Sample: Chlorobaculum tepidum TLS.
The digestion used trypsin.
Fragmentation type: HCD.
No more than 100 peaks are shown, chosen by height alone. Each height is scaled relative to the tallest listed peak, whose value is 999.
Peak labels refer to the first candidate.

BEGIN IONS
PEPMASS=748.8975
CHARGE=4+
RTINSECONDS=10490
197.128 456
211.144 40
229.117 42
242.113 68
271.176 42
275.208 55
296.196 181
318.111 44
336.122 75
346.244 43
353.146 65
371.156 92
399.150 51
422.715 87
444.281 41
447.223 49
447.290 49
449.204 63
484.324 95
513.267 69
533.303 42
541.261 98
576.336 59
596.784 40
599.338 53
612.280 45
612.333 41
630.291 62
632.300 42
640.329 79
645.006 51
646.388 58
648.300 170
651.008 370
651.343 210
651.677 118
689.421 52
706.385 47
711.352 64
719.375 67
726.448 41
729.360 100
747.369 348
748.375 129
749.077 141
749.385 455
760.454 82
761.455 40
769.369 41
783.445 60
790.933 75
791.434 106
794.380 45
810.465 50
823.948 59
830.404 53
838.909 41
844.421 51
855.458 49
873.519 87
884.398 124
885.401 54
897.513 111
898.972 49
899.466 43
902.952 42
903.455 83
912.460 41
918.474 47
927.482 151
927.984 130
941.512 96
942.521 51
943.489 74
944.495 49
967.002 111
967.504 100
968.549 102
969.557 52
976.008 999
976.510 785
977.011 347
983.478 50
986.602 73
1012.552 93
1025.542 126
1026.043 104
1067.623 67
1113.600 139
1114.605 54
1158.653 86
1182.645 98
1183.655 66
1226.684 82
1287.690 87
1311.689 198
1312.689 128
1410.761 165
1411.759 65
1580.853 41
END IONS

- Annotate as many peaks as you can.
  y2 +KK: 275.208
y3 +A: 346.244
y4 +T: 447.290
y5 +E: 576.336
y6 +I: 689.421
y7 +A: 760.454
y8 +H: 897.513
y9 +A: 968.549
y10 +V: 1067.623
y11 +D: 1182.645
y12 +E: 1311.689
y13 +V: 1410.761
y15 +GL: 1580.853
y15++: 790.933
y16++ +E: 855.458
y17++ +S: 898.972
y18++ +G: 927.482
y19++ +P: 976.008
y19+++: 651.008
y20++ +V: 1025.542
b3 +STM[Oxidation]: 336.122
b4 +I: 449.204
b7 +AAG: 648.300
b9 +VP: 844.421
b10 +V: 943.489
y18-H2O++: 918.474
y19-H2O++: 967.002
b3-H2O: 318.111
b7-H2O: 630.291
b8-H2O: 729.360
int(VP): 197.128
int(VE): 229.117
int(PGS): 242.113
int(VPV): 296.196
int(PGSE): 371.156
int(PGSEGL): 541.261
y19+++ M+1: 651.343
y19+++ M+2: 651.677
y7 M+1: 761.455
y15++ M+1: 791.434
y17++ M+1: 899.466
y18++ M+1: 927.984
b10 M+1: 944.495
y19-H2O++ M+1: 967.504
y9 M+1: 969.557
y19++ M+1: 976.510
y19++ M+2: 977.011
y20++ M+1: 1026.043
y11 M+1: 1183.655
y12 M+1: 1312.689
y13 M+1: 1411.759

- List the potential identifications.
  STM[Oxidation]IAAGVPVVPGSEGLVEDVAHAIETAKK [very high, 99%]
Likely also present: KIDELYASVITAGTHLASSIR [z=3] - y5 533.303, b5 599.338, y6 646.388, y7 783.445, y9 941.512, y10 1012.552, y11 1113.600, y12 1226.684